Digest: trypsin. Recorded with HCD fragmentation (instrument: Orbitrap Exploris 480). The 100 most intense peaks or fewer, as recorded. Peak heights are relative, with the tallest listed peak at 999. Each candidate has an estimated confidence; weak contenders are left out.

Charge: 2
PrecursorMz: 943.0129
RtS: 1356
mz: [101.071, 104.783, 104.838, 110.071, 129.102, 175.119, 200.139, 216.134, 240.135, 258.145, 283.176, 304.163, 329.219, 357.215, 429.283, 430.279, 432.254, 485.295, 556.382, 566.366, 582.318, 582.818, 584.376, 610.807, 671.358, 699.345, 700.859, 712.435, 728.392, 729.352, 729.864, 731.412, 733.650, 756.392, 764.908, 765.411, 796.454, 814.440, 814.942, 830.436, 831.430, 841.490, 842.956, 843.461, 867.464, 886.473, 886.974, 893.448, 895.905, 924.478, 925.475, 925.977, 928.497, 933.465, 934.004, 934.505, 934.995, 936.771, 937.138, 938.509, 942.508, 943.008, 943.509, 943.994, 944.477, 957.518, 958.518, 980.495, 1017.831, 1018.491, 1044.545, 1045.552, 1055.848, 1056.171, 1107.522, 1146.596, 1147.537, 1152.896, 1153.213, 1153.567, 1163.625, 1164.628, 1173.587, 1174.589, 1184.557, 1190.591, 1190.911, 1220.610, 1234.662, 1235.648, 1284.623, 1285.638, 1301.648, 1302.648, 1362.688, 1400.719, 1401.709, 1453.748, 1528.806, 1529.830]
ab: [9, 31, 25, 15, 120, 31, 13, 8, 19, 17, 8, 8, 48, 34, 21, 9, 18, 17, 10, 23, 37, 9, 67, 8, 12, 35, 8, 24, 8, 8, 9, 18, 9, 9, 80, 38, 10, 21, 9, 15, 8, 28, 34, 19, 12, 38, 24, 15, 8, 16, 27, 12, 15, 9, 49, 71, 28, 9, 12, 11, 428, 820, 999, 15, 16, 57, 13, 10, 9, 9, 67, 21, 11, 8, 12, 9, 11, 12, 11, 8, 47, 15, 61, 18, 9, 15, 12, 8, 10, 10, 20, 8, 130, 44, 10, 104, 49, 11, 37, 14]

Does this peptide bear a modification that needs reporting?
None to report.

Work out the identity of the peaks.
parent^2 13C 943.509, parent^2 943.008, y10 1301.648, y11 1400.719, y12^2 764.908, parent-NH3^2 934.505, y8 1044.545, b6 584.376, y9 1173.587, y7 957.518, parent-H2O^2 934.004, a4 329.219, y10 13C 1302.648, y15^2 886.473, y12^2 13C 765.411, y12 1528.806, b4 357.215, y14^2 842.956, y1 175.119, b8 841.490, y15^2 13C 886.974, b7 712.435, b6-H2O 566.366, y13^2 814.440, y8 13C 1045.552, y10-NH3 1284.623, b3-H2O 240.135, y14^2 13C 843.461, y3 432.254, y9 13C 1174.589, y5 731.412, b3 258.145, b9 928.497, y7 13C 958.518, b13 1453.748, a6 556.382, Imm-Q 101.071, y12-NH3^2 756.392, y13^2 13C 814.942, y10-NH3 13C 1285.638, y2 304.163, y11^2 700.859

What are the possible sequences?
ISGVKVQESPEWLKER
Confidence in the match: secure, 99%